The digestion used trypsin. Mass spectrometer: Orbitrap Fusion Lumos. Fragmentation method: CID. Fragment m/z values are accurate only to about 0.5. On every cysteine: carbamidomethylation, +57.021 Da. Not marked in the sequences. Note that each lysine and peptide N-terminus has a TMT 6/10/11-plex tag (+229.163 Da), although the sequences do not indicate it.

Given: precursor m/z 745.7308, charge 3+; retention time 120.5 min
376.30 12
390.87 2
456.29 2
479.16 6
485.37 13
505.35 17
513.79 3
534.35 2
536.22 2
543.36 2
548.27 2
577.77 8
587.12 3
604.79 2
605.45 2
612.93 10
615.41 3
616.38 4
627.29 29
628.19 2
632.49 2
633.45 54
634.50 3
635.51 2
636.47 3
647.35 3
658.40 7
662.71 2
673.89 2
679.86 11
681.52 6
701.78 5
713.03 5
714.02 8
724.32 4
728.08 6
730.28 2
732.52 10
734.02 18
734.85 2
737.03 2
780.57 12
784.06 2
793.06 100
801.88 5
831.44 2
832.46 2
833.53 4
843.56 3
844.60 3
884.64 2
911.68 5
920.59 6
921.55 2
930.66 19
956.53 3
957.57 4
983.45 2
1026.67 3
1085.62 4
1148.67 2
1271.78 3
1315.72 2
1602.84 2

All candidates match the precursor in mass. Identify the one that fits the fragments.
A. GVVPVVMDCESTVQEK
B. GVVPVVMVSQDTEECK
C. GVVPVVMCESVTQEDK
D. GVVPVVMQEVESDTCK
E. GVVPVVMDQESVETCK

A
Number of matched b and y ions: 16 for A, 10 for B, 7 for C, 9 for D and 10 for E.

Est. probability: 99%
Peaks accounted for: 376.30 -> y1, 485.37 -> b3, 505.35 -> y2, 513.79 -> b8(2+), 615.41 -> y3-18, 616.38 -> y3-17, 633.45 -> y3, 634.50 -> y3 M+1, 658.40 -> b10(2+), 681.52 -> b5, 732.52 -> y4, 780.57 -> b6, 793.06 -> b13-18(2+), 801.88 -> b13(2+), 833.53 -> y5, 911.68 -> b7, 920.59 -> y6, 921.55 -> y6 M+1, 930.66 -> b15(2+), 1026.67 -> b8, 1315.72 -> b10, 1602.84 -> b13